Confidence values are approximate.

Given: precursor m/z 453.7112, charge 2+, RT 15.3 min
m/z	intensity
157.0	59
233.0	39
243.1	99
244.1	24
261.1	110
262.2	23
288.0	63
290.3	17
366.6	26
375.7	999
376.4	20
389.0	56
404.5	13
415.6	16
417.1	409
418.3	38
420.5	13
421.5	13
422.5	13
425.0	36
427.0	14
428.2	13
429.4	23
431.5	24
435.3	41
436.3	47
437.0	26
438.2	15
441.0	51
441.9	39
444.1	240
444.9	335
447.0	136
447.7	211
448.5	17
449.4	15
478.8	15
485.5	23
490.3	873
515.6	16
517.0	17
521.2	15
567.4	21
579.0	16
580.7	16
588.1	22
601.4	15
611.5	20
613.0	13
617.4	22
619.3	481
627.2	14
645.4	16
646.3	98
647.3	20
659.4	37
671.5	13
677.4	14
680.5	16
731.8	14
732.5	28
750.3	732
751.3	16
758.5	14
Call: GVMEPMSR, probability 99%
Intensity explained: 67%; Backbone bonds with an ion: 4 of 7; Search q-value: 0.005
Identified fragments: 262.2 y2+, 288.0 b3+, 375.7 y6++, 417.1 b4+, 418.3 b4+ isotope, 444.9 parent-H2O++, 490.3 y4+, 619.3 y5+, 750.3 y6+, 751.3 y6+ isotope

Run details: Organism: Doryteuthis pealeii. Conditions of this sample: extract: SDS-PAGE in-gel tryptic digest. The proteins had been digested by trypsin. These are CID spectra acquired on LTQ Orbitrap. Low-resolution MS/MS; allow 0.5 m/z on fragment masses.